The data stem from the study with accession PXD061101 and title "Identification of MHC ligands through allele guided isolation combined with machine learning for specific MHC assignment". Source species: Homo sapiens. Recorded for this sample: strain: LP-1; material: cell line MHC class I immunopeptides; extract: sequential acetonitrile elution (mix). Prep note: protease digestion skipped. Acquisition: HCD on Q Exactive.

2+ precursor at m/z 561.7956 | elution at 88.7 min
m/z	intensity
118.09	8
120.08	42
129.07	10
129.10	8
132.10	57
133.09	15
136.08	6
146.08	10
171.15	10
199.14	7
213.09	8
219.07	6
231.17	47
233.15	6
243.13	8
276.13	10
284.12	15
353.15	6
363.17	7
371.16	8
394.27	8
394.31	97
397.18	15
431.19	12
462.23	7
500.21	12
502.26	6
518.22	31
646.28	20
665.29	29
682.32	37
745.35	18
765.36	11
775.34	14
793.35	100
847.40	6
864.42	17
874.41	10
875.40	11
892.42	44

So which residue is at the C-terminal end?
Leucine or isoleucine (L/I).

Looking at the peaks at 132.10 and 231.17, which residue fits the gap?
Peak-to-peak difference 99.07; matches valine (V), residue mass 99.07.

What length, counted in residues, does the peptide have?
10 residues in total.

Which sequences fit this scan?
FPDASFQVVL, 99%

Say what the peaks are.
120.08 imm F
132.10 y1
171.15 internal-VV-CO
199.14 internal-VV
213.09 internal-PD
231.17 y2
276.13 internal-FQ
284.12 internal-PDA
363.17 internal-SFQ
371.16 internal-PDAS
431.19 b4
462.23 internal-SFQV
500.21 b5-H2O
518.22 b5
646.28 internal-PDASFQ
665.29 b6
765.36 a7
775.34 b7-H2O
793.35 b7
864.42 a8
874.41 b8-H2O
892.42 b8

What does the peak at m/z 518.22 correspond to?
The ion observed at m/z 518.22 is b5. It represents the first 5 residues (FPDAS), charge 1+.

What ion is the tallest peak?
m/z 793.35 represents b7, namely the first 7 residues (FPDASFQ), charge 1+.

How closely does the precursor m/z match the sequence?
The theoretical value, m/z 561.7951, yields a relative error of +0.8 ppm.

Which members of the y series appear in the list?
y1 and y2.